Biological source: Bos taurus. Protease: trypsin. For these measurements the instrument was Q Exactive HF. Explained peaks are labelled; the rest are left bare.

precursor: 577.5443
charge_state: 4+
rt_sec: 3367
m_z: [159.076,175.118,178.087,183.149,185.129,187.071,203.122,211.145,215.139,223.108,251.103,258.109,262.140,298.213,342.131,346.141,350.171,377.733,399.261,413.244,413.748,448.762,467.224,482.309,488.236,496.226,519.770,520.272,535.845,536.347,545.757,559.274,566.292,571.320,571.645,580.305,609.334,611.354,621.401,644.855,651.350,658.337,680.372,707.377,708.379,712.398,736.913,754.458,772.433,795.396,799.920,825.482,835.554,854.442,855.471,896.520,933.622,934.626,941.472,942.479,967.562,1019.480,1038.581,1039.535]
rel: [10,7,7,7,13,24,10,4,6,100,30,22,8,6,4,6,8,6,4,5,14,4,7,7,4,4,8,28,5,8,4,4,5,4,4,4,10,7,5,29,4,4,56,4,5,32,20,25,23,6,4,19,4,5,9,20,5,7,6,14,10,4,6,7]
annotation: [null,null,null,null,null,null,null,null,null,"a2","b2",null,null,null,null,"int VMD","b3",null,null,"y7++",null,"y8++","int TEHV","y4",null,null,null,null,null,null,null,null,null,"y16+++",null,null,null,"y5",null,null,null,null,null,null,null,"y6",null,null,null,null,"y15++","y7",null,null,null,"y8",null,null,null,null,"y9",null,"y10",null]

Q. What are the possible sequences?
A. SYVMDIKDSTEAAAITEHVVK (almost certain)